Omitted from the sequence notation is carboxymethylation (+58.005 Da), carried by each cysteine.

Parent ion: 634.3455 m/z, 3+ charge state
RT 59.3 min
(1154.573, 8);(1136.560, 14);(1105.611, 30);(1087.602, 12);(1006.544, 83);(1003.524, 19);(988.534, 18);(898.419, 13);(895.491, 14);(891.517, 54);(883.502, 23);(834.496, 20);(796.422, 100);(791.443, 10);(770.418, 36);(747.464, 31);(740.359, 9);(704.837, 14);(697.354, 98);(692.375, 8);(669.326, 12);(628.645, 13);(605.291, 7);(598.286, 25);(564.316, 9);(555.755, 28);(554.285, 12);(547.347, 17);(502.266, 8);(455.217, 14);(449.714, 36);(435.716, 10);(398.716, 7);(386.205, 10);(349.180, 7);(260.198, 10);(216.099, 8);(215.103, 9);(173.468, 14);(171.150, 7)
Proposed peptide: GGKPEEVVVDGSISSTVLK (0.99)
Modifications: none; Chemical formula: C82H141N21O30; Monoisotopic mass: 1900.0153 Da; Precursor error: -0.3 ppm; Neutral mass: 1900.015 Da; Order not fixed by the main ion series: G1-E6, I13-S14, S15-V17, L18-K19
Ions assigned:
215.103,int VD
260.198,y(2)
349.180,b(7)²⁺
398.716,b(8)²⁺
455.217,int PEEV
547.347,y(5)
554.285,int PEEVV
598.286,b(6)
697.354,b(7)
747.464,y(7)
796.422,b(8)
834.496,y(8)
891.517,y(9)
895.491,b(9)
988.534,y(10)-H2O
1006.544,y(10)
1087.602,y(11)-H2O
1105.611,y(11)
1136.560,b(12)-H2O
1154.573,b(12)

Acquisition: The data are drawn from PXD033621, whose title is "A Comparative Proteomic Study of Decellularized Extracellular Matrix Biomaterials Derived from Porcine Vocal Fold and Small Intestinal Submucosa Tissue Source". The sample was prepared from Sus scrofa. Experimental condition: material: vocal fold; treatment: native (not decellularized). For digestion, trypsin was used. For these measurements the instrument was Orbitrap Fusion.